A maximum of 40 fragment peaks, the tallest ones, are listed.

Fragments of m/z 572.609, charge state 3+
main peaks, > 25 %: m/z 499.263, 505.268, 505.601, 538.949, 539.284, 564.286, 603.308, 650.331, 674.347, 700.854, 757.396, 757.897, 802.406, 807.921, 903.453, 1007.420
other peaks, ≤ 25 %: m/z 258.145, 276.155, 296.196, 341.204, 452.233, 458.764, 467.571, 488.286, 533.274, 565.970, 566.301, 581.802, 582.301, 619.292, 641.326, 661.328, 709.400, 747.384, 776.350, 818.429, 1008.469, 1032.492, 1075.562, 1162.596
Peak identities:
* 499.263 = b4
* 1007.420 = y9
* 533.274 = y5
* 776.350 = y7
* 661.328 = y6
* 709.400 = b6
Proposed sequence: LRDNPIC[Carbamidomethyl]ADQESAAR - 90%
PTMs: carbamidomethylation on C7 | Calculated mass: 1714.8057 Da | Bonds covered: 5 of 14 | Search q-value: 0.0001 | Source protein: Phosphoribosylformylglycinamidine synthase (purL, Q1D9V4) | Residues: 999-1013 | Species: Myxococcus xanthus | Measured neutral mass: 1714.805 Da | Order taken from the database: L1-N4, P5-I6, C7-A8, E11-R15
Probably co-isolated: VTITHSSGLAKDEVEK, 3+, precursor 571.97. Ions: y2 276.155, y5 619.292, y6 747.384, y7 818.429, y10 1075.562, y11 1162.596

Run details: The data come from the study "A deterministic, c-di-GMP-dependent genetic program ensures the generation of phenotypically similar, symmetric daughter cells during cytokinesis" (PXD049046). Organism(s): Myxococcus xanthus. Sample conditions: material: cells; treatment: biotin 100 µM and cephalexin 35 µg/ml; time: 4 h; medium: 1% CTT liquid medium; extract: streptavidin enrichment of biotinylated proteins, on-bead tryptic digest. The protease used was trypsin. MS2 spectra: HCD, acquired on Orbitrap Exploris 480.